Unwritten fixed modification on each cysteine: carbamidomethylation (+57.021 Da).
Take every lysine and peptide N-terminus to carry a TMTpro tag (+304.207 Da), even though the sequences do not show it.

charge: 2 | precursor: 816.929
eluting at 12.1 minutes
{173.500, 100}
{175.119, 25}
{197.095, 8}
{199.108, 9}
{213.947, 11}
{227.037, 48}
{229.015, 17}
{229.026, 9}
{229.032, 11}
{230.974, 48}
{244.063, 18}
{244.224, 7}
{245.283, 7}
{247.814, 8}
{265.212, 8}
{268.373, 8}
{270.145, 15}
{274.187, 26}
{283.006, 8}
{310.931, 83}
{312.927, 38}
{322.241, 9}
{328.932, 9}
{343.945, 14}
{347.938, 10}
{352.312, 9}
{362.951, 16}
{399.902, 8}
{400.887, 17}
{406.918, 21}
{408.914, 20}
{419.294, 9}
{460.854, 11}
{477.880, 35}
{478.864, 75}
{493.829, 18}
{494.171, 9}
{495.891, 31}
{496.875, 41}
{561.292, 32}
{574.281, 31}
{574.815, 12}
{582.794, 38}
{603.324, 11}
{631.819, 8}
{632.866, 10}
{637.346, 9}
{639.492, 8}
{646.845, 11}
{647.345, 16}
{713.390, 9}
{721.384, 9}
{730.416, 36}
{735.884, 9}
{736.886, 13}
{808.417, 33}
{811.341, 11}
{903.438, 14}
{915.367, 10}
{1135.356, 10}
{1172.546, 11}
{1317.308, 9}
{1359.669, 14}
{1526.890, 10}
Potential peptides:
1) RPGDEHHPEVR: 90%
Elemental formula: C63[13C]7H110N22[15N]2O21
Calculated monoisotopic mass: 1631.8453 Da
Share of listed intensity explained: 14%
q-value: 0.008
Neutral mass: 1631.843 Da
Stretches of unproven order: P2-D4, E5-H6, H7-E9
Interpreted peaks: 730.42 is b4+; 808.42 is precursor-NH3++; 274.19 is y2+; 175.12 is y1+; 1359.67 is b9+; 903.44 is y7+; 1172.55 is y10+; 637.35 is y5+; 713.39 is b4-NH3+

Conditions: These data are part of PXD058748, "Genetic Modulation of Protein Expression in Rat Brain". In terms of species, the sample is from Rattus norvegicus. Recorded for this sample: material: whole brain. Cleavage enzyme: trypsin. Tandem mass spectra were obtained on Orbitrap Fusion by means of HCD fragmentation.